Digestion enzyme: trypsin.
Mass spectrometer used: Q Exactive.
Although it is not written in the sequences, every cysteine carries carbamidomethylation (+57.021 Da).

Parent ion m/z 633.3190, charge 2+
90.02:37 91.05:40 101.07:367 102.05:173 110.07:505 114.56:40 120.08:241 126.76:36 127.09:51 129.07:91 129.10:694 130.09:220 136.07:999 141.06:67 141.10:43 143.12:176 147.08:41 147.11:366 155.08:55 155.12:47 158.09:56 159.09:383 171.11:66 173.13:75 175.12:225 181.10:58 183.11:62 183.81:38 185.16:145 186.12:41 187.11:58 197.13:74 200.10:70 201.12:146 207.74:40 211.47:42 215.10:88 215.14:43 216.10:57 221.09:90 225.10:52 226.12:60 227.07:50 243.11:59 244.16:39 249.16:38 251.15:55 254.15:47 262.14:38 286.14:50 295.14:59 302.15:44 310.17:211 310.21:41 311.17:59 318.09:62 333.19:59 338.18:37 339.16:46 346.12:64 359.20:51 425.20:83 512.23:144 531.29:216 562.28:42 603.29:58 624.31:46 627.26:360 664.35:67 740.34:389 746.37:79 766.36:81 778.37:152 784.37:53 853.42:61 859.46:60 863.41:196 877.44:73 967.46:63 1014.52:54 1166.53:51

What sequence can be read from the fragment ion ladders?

The neutral mass calculated from the precursor m/z 633.3190 and charge 2+ is 1264.623 Da.

The y ladder begins at 19.018 (water plus a proton) and is read from the C-terminus:
y1 147.11: +128.09 = K
y2 310.17: +163.06 = Y
y3 425.20: +115.03 = D
y4 512.23: +87.03 = S
y5 627.26: +115.03 = D
y6 740.34: +113.08 = L/I
y7 853.42: +113.08 = L/I
y8 967.46: +114.04 = N
Gap from the last y ion to MH+: 298.17 = an unresolved gap

Sequence with mass gaps: (298.17 Da)NLLDSDYK. Each L may be isoleucine.

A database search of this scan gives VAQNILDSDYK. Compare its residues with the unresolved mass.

298.17 Da is VAQ, whose residues add up to 298.164.
Whole peptide: calculated 1264.630 Da, measured 1264.623.

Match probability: 0.99
Annotated peaks: {"101.07": "immonium Q", "129.10": "y1-H2O", "130.09": "y1-NH3", "136.07": "immonium Y", "143.12": "a2", "147.11": "y1", "171.11": "b2", "310.17": "y2", "425.20": "y3", "512.23": "y4", "624.31": "precursor-H2O^2+", "627.26": "y5", "740.34": "y6", "853.42": "y7", "967.46": "y8"}